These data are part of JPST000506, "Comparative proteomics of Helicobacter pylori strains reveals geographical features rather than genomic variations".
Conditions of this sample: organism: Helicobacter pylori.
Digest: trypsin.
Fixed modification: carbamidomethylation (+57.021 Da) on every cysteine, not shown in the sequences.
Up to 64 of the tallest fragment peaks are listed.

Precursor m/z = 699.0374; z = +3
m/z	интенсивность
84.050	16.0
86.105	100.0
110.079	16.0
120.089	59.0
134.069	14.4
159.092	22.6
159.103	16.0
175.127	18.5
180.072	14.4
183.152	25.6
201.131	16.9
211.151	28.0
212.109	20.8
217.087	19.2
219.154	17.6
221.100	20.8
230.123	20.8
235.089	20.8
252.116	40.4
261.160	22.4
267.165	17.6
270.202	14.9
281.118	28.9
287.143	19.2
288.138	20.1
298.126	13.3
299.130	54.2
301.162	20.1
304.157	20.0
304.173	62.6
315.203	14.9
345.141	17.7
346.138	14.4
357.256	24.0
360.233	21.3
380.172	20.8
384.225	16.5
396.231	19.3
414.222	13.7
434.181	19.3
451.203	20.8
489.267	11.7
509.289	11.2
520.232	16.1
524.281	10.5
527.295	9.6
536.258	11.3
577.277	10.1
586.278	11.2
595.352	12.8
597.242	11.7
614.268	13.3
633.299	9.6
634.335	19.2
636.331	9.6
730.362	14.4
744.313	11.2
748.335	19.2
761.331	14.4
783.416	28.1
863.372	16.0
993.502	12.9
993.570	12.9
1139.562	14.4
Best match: NHQAYFLDIPLFFEVGGK - very likely, 90%
Molecular formula: C101H143N23O26 | Monoisotopic mass: 2094.0575 Da | Precursor error: +15.7 ppm | Matched intensity: 19% | Backbone bonds with an ion: 8 of 17 | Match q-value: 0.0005 | Organism: Helicobacter pylori | Residues the ladder does not order: N1-Q3, L7-L11, E14-V15, G16-K18
Identified fragments: 261.160 y3, 299.130 b5-NH3 2+, 380.172 b3, 434.181 b4-NH3, 451.203 b4, 489.267 y5, 597.242 b5-NH3, 614.268 b5, 636.331 y6, 730.362 b12 2+, 744.313 b6-NH3, 761.331 b6, 783.416 y7